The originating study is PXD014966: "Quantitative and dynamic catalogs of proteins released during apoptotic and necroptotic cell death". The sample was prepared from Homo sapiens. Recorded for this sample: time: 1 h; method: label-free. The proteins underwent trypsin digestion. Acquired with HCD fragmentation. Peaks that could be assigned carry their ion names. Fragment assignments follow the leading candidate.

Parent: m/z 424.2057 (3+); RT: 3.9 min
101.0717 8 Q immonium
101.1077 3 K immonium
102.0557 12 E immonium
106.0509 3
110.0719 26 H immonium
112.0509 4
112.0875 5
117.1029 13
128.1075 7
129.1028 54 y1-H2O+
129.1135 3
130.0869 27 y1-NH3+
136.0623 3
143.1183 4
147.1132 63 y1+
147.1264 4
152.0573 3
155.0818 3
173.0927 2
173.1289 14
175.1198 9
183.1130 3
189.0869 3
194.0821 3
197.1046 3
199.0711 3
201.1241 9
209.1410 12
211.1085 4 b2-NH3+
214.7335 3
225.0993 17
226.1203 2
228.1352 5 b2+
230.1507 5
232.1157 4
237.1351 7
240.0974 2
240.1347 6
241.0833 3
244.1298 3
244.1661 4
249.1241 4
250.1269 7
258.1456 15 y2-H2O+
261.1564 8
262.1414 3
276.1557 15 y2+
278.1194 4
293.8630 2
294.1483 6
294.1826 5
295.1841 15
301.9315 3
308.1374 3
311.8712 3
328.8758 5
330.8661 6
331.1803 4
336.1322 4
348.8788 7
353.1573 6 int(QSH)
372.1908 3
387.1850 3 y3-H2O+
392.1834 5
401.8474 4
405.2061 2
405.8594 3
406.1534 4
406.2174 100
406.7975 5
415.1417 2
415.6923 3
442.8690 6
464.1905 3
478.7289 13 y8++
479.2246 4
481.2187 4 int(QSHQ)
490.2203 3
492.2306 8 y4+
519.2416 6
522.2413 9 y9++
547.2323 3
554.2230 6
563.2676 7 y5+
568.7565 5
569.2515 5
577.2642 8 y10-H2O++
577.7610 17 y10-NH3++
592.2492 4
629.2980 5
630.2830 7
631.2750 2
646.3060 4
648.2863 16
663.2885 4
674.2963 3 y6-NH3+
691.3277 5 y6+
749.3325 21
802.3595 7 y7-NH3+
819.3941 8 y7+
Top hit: VQSHQQASEEK (99%)
Modifications: none
Intensity explained: 40%
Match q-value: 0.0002
From protein: Mitotic checkpoint serine/threonine-protein kinase BUB1 beta (BUB1B, O60566)
Species: Homo sapiens
Precursor neutral mass: 1269.595 Da
Order taken from the database: V1-Q2, S8-E9